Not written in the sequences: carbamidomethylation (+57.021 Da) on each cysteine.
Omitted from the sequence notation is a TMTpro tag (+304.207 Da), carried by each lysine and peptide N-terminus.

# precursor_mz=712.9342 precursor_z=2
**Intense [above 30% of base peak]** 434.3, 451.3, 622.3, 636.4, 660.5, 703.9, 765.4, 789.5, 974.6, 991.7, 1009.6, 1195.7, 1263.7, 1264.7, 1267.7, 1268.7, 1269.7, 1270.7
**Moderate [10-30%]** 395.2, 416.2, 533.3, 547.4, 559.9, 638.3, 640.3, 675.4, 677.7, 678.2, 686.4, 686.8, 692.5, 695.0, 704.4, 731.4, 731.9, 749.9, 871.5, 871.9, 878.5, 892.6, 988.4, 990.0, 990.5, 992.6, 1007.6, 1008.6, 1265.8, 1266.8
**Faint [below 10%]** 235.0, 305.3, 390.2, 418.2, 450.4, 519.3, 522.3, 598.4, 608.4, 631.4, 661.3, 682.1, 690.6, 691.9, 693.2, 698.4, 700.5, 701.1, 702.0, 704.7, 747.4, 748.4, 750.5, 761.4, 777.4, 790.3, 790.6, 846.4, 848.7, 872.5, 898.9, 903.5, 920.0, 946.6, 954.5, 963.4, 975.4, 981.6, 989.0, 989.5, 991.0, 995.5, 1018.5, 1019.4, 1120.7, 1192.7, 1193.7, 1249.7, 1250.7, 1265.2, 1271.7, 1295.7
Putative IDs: {"ELLEGQK": "near certain"}
Modified residues: only the fixed ones | Monoisotopic mass: 1423.8532 Da | Intensity explained: 28% | Source protein: Cold shock protein (KY5_1988c, A0A291Q671) | Protein positions: 41-47 | Taxon: Streptomyces formicae | Measured neutral mass: 1423.854 Da
Fragment assignments:
- 434.3: b1
- 451.3: y1
- 519.3: a2
- 547.4: b2
- 636.4: y3
- 660.5: b3
- 703.9: prec-18^2
- 747.4: y4-18
- 765.4: y4
- 789.5: b4
- 846.4: b5
- 878.5: y5
- 946.6: a6
- 974.6: b6
- 975.4: b6 isotope
- 991.7: y6
- 992.6: y6 isotope

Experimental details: Origin (species): Streptomyces formicae. Sample conditions: material: whole-cell biomass; medium: SFM agar; time: 5 days growth. Peptides were generated by digestion with trypsin. Run on Orbitrap Eclipse, fragmented with CID. Low-resolution MS/MS; allow 0.5 m/z on fragment masses.